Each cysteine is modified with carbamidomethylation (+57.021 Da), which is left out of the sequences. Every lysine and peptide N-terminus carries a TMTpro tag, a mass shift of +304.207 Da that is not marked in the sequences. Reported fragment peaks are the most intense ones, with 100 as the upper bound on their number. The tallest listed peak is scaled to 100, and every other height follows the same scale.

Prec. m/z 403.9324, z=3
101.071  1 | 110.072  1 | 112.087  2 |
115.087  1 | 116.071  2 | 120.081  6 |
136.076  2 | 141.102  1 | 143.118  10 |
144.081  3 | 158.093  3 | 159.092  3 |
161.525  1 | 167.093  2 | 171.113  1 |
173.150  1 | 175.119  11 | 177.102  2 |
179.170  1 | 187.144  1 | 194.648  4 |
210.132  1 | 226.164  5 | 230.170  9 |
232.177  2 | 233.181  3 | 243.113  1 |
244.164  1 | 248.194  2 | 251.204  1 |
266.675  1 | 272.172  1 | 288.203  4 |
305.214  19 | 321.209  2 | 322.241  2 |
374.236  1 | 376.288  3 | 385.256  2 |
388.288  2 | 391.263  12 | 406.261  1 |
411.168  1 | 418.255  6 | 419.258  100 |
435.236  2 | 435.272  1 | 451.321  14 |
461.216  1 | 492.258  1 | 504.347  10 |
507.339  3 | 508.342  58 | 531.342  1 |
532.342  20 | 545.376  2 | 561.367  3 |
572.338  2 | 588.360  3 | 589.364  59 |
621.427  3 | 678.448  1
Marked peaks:
451.32 y1
226.16 y1(2+)
508.34 y2
621.43 y3
678.45 y4
532.34 b3
589.36 b4
504.35 a3
561.37 a4
305.21 intact tag
Putative IDs:
1. AVGGLGK (prob. 80%)

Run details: Sample from Homo sapiens. Sample details: strain: HEK293; material: cells; fraction: 18. Protein cleavage by trypsin. Acquisition details: instrument Q Exactive, fragmentation HCD.